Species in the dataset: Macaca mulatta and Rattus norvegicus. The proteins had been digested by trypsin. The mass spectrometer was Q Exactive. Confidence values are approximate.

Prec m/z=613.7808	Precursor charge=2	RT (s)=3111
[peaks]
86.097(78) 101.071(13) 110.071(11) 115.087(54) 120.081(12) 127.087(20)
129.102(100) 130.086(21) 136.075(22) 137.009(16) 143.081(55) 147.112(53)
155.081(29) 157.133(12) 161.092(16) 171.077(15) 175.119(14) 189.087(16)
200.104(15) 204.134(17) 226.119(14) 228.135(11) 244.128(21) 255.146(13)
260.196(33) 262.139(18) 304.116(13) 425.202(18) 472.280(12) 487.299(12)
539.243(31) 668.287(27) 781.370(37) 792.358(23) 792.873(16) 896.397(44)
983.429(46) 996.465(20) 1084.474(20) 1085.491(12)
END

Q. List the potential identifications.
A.
- AATSDLENYDK: 99%

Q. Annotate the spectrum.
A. y(1) = 147.112, y(2) = 262.139, y(3) = 425.202, y(4) = 539.243, y(5) = 668.287, y(6) = 781.370, y(7) = 896.397, y(8) = 983.429, y(9) = 1084.474, b(2) = 143.081, b(3) = 244.128, y(1)-H2O = 129.102, y(1)-NH3 = 130.086, b(3)-H2O = 226.119, a(2) = 115.087, TS-CO internal = 161.092, TS-H2O internal = 171.077, TS internal = 189.087, imm L/I = 86.097, imm Y = 136.075

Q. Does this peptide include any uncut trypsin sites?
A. Count: 0.

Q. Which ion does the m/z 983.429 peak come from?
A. mz=983.429; ion=y(8); description=the last 8 residues (SDLENYDK), charge 1+

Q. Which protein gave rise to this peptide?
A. Nucleobindin-2 (NUCB2, H9EMB8, Macaca mulatta), residues 161 to 171 (not unique: other genes encoding it, 1).

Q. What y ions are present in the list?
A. y1, y2, y3, y4, y5, y6, y7, y8 and y9.